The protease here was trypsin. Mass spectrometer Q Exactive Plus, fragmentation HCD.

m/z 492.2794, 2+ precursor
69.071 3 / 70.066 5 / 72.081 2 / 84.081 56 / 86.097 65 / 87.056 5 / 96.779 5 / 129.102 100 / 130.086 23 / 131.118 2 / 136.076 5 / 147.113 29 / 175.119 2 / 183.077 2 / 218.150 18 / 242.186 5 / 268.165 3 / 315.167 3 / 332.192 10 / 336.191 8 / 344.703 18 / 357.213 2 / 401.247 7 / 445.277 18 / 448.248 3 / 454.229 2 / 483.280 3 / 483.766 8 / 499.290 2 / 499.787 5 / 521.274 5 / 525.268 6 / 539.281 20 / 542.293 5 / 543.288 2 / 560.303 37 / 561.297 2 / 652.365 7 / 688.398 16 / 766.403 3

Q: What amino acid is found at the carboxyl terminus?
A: K, that is, lysine.

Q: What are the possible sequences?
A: [-17.0265]-QAIKDINAK [firm]

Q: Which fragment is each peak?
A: 129.102 -> y1-H2O+ | 86.097 -> imm. L/I | 84.081 -> imm. K-NH3 | 560.303 -> y5+ | 147.113 -> y1+ | 130.086 -> y1-NH3+ | 539.281 -> b5+ | 344.703 -> y6++ | 445.277 -> y4+ | 218.150 -> y2+ | 688.398 -> y6+ | 332.192 -> y3+ | 336.191 -> y6-NH3++ | 483.766 -> precursor-NH3++ | 652.365 -> b6+ | 401.247 -> y7++ | 542.293 -> y5-H2O+ | 521.274 -> b5-H2O+ | 242.186 -> int(IK) | 87.056 -> imm. N | 315.167 -> y3-NH3+ | 766.403 -> b7+ | 268.165 -> a3+ | 357.213 -> int(IKD) | 183.077 -> b2+

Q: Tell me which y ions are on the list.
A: y1, y2, y3, y4, y5, y6 and y7.

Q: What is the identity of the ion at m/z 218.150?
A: That's y2+ at m/z 218.150, in other words the last 2 residues (AK), charge 1+.